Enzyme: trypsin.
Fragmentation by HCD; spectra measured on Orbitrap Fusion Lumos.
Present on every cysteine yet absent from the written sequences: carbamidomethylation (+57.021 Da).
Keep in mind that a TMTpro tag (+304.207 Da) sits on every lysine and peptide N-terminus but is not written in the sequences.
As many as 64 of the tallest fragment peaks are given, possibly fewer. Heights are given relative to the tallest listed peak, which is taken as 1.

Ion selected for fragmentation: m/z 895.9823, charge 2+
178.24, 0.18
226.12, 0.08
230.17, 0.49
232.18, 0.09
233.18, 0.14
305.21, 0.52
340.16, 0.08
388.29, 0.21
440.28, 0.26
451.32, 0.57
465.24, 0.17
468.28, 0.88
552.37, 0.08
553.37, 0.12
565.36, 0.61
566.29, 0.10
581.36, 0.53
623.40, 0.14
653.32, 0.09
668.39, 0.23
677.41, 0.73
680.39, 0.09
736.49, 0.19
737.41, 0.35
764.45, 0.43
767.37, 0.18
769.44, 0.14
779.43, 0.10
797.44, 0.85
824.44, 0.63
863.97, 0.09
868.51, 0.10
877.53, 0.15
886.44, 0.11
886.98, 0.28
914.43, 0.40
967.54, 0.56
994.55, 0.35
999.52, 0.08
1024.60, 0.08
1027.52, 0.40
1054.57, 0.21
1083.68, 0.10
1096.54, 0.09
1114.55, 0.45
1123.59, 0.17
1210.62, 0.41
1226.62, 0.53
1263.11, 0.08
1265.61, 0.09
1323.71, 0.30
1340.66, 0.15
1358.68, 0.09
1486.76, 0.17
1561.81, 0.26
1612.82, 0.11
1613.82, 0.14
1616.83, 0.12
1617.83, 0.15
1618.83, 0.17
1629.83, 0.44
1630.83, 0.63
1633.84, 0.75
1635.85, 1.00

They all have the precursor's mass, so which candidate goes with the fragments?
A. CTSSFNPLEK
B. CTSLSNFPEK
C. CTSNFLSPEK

C

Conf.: near certain, 99%
Matched peaks:
305.21,cleaved tag
451.32,y1
465.24,b1
566.29,b2
653.32,b3
677.41,y3
764.45,y4
767.37,b4
877.53,y5
886.44,a5
886.98,parent-H2O^2+
914.43,b5
999.52,a6
1024.60,y6
1027.52,b6
1096.54,b7-H2O
1114.55,b7
1340.66,b9